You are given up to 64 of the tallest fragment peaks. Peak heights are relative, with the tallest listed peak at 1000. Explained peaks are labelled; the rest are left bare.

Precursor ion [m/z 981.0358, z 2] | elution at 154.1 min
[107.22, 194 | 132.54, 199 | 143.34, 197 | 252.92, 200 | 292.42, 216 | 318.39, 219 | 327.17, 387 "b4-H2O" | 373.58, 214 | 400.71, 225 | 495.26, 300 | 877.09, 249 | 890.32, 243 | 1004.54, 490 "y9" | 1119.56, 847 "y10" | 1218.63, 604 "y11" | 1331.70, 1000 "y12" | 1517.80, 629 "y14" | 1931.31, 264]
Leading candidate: VSGTVSVLVDQSSDSLVLR (0.90)
Modifications: none
Chemical formula: C83H145N23O31
Precursor error: +4.8 ppm
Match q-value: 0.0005
Protein match: Pectate lyase superfamily protein domain-containing protein (LOC112286379, A0A2K1K3Y9)
Residues: 507-525
Observed mass: 1960.057 Da

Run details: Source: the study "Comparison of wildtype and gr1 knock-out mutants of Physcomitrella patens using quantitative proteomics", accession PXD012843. Species of origin: Physcomitrium patens. Conditions of this sample: material: protonema; treatment: high light; time: 1 h; mixed genotypes: wild type background (plastid roGFP2 sensor line) and gr1 knockout. Digestion: trypsin. Fragment spectra were generated by HCD and measured on Q Exactive.